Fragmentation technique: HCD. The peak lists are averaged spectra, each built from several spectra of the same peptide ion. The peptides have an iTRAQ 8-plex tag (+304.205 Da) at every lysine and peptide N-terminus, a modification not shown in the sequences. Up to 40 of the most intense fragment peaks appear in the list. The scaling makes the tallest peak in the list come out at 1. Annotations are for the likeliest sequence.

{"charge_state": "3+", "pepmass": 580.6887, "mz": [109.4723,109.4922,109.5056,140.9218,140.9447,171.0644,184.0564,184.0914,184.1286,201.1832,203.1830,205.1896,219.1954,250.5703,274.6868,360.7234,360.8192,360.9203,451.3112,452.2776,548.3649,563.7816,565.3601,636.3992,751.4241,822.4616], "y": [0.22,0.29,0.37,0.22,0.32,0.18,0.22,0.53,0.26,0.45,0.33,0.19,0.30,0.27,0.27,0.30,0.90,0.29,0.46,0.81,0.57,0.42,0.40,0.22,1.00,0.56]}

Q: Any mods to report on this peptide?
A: None.

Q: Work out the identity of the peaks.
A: y1 +K at 451.3112 | y2 +P at 548.3649 | y2++ at 274.6868 | b1 +F at 452.2776 | b2 +I at 565.3601 | b3 +A at 636.3992 | b4 +D at 751.4241 | b5 +A at 822.4616

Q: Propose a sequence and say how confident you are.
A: FIADAVASLPK [near certain]